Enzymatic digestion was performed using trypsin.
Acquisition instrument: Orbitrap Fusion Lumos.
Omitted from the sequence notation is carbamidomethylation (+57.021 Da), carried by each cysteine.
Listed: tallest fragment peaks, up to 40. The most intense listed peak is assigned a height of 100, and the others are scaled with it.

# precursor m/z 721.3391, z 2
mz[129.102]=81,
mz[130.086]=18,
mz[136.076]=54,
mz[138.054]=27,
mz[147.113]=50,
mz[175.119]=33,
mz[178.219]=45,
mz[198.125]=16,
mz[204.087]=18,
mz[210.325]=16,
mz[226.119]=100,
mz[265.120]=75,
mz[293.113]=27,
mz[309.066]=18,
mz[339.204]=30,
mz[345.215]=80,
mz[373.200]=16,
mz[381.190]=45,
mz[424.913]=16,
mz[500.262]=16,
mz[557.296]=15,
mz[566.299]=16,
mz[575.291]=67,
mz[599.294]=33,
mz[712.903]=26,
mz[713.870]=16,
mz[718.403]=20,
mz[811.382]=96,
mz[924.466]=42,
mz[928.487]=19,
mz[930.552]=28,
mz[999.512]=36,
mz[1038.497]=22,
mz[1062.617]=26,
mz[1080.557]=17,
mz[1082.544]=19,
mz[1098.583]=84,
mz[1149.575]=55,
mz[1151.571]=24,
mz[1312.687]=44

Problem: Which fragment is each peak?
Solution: 147.11 -> y1 +K; 599.29 -> y4 +HWE; 811.38 -> y6 +PD; 924.47 -> y7 +L; 1149.58 -> y9 +PQ; 575.29 -> y9^2; 293.11 -> b2 +YE; 129.10 -> y1-H2O; 130.09 -> y1-NH3; 265.12 -> a2; 339.20 -> internal PQL; 136.08 -> imm(Y)

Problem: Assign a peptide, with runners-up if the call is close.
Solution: YEPQLPDHWEK
How sure: confident, 99%

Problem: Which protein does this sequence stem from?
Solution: Laminin subunit beta-1 (LAMB1, P07942), residues 616 to 626.